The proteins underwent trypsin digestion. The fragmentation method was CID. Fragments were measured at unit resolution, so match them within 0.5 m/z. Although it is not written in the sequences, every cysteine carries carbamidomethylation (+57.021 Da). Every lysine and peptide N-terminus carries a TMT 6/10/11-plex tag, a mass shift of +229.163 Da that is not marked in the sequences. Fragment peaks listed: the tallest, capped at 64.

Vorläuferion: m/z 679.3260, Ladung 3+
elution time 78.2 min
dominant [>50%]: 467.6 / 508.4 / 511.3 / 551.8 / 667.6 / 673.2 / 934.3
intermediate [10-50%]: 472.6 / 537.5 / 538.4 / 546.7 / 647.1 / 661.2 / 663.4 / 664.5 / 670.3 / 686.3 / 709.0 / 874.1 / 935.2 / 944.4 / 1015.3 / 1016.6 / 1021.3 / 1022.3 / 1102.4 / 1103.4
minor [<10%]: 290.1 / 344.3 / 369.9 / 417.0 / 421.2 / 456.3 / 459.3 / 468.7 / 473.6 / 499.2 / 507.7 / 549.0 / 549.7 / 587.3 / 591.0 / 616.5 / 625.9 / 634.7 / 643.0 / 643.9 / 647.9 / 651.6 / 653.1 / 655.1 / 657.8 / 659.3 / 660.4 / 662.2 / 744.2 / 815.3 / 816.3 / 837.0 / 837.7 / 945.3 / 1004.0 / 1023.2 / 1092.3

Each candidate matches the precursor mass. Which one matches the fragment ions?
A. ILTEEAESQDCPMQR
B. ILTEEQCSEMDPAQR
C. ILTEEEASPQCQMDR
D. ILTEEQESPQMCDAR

Result: C, ILTEEEASPQCQMDR. The number of matched b and y ions is 9 for A, 6 for B, 17 for C and 4 for D.

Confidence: very high, 99%
Peak assignments: 290.1 = y2; 549.0 = y4; 934.3 = y7; 467.6 = y7²⁺; 1021.3 = y8; 511.3 = y8²⁺; 1092.3 = y9; 546.7 = y9²⁺; 456.3 = b2; 686.3 = b4; 815.3 = b5; 944.4 = b6; 1015.3 = b7; 508.4 = b7²⁺; 1102.4 = b8; 551.8 = b8²⁺; 744.2 = b11²⁺; 874.1 = b13²⁺; 499.2 = b7-H2O²⁺; 655.1 = b10-H2O²⁺; 673.2 = precursor-H2O³⁺; 935.2 = y7 M+1; 945.3 = b6 M+1; 1022.3 = y8 M+1; 1103.4 = b8 M+1